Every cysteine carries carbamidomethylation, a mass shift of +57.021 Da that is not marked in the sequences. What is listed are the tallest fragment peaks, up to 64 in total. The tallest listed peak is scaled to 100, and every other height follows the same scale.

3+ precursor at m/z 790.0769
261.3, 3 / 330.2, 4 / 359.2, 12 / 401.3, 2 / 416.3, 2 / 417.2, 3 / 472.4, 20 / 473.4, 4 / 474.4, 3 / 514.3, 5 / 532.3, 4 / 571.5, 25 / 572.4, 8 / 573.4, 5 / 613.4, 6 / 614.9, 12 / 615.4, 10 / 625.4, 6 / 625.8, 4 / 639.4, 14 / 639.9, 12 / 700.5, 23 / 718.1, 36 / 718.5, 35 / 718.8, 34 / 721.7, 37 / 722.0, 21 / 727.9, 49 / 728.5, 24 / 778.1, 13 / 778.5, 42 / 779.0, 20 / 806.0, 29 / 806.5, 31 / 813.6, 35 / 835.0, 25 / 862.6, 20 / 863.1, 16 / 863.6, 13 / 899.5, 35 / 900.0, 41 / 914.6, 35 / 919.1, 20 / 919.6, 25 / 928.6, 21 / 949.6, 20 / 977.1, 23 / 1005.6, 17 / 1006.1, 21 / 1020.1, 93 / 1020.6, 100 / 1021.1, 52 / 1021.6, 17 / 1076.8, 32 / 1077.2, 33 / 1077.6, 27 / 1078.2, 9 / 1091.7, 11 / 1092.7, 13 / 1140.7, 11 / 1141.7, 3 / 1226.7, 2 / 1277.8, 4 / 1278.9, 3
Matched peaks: 359.2 = y3, 472.4 = y4, 571.5 = y5, 700.5 = y6, 813.6 = y7, 928.6 = y8, 1091.7 = y9, 614.9 = y10 2+, 727.9 = y12 2+, 806.0 = y13 2+, 862.6 = y14 2+, 919.1 = y15 2+, 613.4 = y15 3+, 1020.1 = y17 2+, 1076.8 = y18 2+, 718.1 = y18 3+, 330.2 = b3, 417.2 = b4, 532.3 = b5, 914.6 = b8, 1140.7 = b10, 1277.8 = b11, 639.4 = b11 2+, 778.5 = b13 2+, 835.0 = b14 2+, 899.5 = b15 2+, 1005.6 = b17 2+, 514.3 = b5-H2O, 473.4 = y4 13C, 572.4 = y5 13C, 1141.7 = b10 13C, 1278.9 = b11 13C
Likeliest peptide: SEISDLLRPEHYDLEVLSPR
Assignment confidence: 0.99
Calculated monoisotopic mass: 2367.2070 Da
Precursor mass error: +0.8 ppm
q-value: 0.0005
Protein match: DNA-directed RNA polymerase subunit alpha (rpoA, A0A1E7YTV7)
Species: Acidithiobacillus caldus
Measured neutral mass: 2367.209 Da
Order not shown by the fragments: S1-E2, P9-E10, S18-R20

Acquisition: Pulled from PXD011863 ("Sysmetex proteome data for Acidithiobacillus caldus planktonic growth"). Organism: Acidithiobacillus caldus. Sample details: material: planktonic cells. enzyme=trypsin. Instrument: LTQ Orbitrap Elite. Fragment tolerance: 0.5 m/z.